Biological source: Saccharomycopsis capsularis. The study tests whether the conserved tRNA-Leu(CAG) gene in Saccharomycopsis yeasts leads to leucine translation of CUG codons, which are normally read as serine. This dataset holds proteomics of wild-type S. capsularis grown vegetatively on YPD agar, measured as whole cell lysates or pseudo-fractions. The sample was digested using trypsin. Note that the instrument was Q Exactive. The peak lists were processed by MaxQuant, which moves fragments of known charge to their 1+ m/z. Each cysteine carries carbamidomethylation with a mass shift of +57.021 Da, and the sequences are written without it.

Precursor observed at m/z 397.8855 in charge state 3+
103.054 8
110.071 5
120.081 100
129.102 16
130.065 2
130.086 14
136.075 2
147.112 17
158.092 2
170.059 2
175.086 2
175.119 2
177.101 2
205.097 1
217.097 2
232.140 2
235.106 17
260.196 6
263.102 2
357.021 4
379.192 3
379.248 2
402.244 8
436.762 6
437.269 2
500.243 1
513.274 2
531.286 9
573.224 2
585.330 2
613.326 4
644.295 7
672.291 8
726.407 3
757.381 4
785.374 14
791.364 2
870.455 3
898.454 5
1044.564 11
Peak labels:
y1 +K	147.112
y2 +L	260.196
y6^2	379.248
y7^2 +D	436.762
y9 +GD	1044.564
b2 +FG	205.097
y1-H2O	129.102
y1-NH3	130.086
a2	177.101
int DREV	500.243
immonium F	120.081
Top candidate: FGDDREVLLK
ID confidence: high, 99%
Elemental formula: C53H86N14O17; Monoisotopic mass: 1190.6295 Da; Precursor mass error: +4.3 ppm; Observed mass: 1190.635 Da